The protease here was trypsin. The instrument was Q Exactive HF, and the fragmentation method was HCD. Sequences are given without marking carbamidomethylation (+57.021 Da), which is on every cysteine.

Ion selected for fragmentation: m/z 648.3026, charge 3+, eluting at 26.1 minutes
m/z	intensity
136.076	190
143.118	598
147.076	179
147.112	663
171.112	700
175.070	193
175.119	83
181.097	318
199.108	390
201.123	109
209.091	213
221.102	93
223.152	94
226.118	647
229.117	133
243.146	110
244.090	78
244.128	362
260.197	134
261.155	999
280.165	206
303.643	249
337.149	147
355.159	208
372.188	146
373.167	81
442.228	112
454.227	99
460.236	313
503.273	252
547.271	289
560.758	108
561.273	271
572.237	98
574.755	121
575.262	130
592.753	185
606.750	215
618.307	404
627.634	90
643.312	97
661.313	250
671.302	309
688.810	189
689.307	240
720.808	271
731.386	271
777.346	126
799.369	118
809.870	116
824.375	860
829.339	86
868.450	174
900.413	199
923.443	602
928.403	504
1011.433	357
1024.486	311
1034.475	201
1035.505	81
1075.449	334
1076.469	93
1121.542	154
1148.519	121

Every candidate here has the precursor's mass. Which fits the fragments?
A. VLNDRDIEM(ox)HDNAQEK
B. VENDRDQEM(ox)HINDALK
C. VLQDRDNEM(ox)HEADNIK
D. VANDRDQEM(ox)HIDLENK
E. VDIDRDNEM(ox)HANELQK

D
Looking at matched b and y ions, we get 2 for A, 3 for B, 2 for C, 14 for D and 1 for E.

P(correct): 99%
Peak labels: y1 +K = 147.112, y2 +N = 261.155, y4 +LE = 503.273, y5 +D = 618.307, y6 +I = 731.386, y7 +H = 868.450, b2 +VA = 171.112, b6 = 671.302, b7 +Q = 799.369, b8 +E = 928.403, b9 +M(ox) = 1075.449, b10²⁺ +H = 606.750, b12²⁺ +ID = 720.808, b13²⁺ +L = 777.346, y2-H2O = 243.146, y2-NH3 = 244.128, y3-H2O = 372.188, y3-NH3 = 373.167, a2 = 143.118, a6 = 643.312, a8 = 900.413, internal ID-CO = 201.123, internal ID = 229.117, internal DQ = 244.090